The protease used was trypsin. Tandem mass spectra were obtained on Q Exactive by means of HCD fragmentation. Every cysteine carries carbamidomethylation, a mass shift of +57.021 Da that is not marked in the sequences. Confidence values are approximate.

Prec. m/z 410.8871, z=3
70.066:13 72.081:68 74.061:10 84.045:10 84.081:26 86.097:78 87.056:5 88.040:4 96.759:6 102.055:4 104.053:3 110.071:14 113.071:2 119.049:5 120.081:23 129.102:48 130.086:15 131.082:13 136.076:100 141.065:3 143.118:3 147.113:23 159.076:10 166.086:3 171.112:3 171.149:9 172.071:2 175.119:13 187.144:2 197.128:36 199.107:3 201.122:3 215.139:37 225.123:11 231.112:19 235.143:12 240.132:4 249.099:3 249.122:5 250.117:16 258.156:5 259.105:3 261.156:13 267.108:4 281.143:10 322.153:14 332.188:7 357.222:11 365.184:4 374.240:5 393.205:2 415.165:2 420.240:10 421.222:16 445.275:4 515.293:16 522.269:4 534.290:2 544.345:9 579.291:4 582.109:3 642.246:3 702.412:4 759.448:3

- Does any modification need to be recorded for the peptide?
  No, none to report.

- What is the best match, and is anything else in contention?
  * YVEHASAVNIK - near certain, 98%

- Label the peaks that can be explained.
  imm(V) at 72.081; y1²⁺ at 74.061; imm(E-H2O) at 84.045; imm(K-NH3) at 84.081; imm(L/I) at 86.097; imm(N) at 87.056; imm(E) at 102.055; imm(H) at 110.071; y1-H2O at 129.102; y1-NH3 at 130.086; internal AS-CO at 131.082; imm(Y) at 136.076; internal AS-H2O at 141.065; internal AV-CO at 143.118; y1 at 147.113; internal AS at 159.076; internal AV at 171.112; a2 at 235.143; internal EH-H2O at 249.099; internal EH at 267.108; y3 at 374.240; y8²⁺ at 420.240; y10²⁺ at 534.290; y5 at 544.345; y7 at 702.412

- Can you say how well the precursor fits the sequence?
  Compared with the calculated m/z (410.8874), the error amounts to -0.8 ppm.